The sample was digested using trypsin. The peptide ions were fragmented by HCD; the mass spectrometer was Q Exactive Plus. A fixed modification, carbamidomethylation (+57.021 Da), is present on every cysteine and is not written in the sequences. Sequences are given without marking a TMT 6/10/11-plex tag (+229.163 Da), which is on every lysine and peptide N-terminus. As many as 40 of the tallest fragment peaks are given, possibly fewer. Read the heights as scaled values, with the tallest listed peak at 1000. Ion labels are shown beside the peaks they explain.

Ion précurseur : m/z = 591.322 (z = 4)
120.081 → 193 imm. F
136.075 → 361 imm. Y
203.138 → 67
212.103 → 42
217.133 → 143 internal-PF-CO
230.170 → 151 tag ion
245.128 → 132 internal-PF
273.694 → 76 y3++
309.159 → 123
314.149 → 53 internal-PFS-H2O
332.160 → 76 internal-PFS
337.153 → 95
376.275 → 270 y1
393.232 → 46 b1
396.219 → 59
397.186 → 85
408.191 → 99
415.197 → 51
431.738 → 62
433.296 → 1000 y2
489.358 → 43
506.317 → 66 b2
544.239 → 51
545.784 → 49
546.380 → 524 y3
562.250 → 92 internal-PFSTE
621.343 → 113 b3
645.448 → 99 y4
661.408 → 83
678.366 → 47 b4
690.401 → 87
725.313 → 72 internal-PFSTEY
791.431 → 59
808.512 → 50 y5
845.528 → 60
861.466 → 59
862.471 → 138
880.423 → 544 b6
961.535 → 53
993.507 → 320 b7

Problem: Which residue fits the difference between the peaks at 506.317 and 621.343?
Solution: The gap equals 115.026 and corresponds to aspartate (D), which has a residue mass of 115.027.

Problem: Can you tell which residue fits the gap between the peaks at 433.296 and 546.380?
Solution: Between the peaks lies a gap of 113.084, matching leucine or isoleucine (L/I), for which the residue mass is 113.084.

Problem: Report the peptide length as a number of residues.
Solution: Length: 17 residues.

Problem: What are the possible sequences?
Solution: YLDGSDLPFSTEYVIGK [near certain]

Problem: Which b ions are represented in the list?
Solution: b1, b2, b3, b4, b6 and b7.